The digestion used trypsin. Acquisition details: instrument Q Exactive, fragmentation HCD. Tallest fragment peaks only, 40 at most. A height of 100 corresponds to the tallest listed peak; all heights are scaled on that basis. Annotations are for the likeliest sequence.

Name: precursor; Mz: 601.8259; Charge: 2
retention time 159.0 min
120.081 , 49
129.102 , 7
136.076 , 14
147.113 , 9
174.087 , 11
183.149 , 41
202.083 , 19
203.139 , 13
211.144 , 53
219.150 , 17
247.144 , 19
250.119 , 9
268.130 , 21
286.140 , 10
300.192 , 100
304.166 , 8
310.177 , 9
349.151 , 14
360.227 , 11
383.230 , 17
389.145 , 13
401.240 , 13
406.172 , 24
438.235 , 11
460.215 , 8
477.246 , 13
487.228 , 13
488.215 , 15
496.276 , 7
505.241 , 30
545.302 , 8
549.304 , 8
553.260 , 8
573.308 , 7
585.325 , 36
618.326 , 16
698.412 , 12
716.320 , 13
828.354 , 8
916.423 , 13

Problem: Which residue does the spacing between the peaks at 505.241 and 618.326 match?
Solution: Between the peaks lies a gap of 113.085, matching leucine or isoleucine (L/I), for which the residue mass is 113.084.

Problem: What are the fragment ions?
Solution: imm(F) 120.081 | a2+ 174.087 | IP-CO internal 183.149 | b2+ 202.083 | y2+ 203.139 | IP internal 211.144 | PST-H2O internal 268.130 | PST internal 286.140 | y3+ 300.192 | FGV internal 304.166 | b3+ 349.151 | y4-H2O+ 383.230 | b4-NH3+ 389.145 | y4+ 401.240 | b4+ 406.172 | a5+ 477.246 | b5-H2O+ 487.228 | b5-NH3+ 488.215 | PSTPL internal 496.276 | b5+ 505.241 | y6+ 585.325 | b6+ 618.326 | y7+ 698.412

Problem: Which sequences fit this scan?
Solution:
1. NSFGVIPSTPLA (99%)

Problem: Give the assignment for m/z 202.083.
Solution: The peak at m/z 202.083 is the ion b2+, which here means the first 2 residues (NS), charge 1+.

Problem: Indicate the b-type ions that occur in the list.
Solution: b2, b3, b4, b5 and b6.

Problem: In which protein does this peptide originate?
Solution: AP-2 complex subunit beta (AP2B1, P63010, Homo sapiens), residues 760 to 771 (other genes whose proteins hold it: 6).

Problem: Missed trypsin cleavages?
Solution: The peptide contains none.